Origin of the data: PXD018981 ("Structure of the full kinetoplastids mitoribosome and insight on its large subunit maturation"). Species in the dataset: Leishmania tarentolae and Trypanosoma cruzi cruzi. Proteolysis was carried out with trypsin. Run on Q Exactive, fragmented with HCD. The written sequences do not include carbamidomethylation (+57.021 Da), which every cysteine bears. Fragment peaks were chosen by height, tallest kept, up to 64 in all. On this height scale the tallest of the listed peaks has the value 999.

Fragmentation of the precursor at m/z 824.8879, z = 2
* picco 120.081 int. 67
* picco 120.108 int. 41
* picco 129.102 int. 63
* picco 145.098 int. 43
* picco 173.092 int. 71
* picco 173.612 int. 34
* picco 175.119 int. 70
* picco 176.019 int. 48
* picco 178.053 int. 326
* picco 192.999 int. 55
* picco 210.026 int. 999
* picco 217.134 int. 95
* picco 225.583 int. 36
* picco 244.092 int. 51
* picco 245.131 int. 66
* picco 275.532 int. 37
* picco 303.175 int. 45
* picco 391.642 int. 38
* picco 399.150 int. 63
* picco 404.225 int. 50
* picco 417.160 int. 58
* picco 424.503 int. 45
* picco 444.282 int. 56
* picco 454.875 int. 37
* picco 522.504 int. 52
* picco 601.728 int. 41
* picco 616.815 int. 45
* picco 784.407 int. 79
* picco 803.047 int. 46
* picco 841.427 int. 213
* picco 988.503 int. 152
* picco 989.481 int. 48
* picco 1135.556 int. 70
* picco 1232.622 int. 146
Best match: ATEDPFFGTAAHTQR (prob. 0.99)
Modified residues: none; Chemical formula: C72H105N21O24; Monoisotopic mass: 1647.7641 Da; Error: -1.7 ppm; Bond coverage: 9 of 14; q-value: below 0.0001; From protein: Uncharacterized protein (LtaPh_1612200, A0A640KCQ4); Location: 364-378
Assignments: 841.427 = y8, 988.503 = y9, 1232.622 = y11, 784.407 = y7, 173.092 = b2, 1135.556 = y10, 175.119 = y1, 120.081 = F immonium, 399.150 = b4-H2O, 417.160 = b4, 404.225 = y3, 616.815 = y11 2+, 303.175 = y2, 145.098 = a2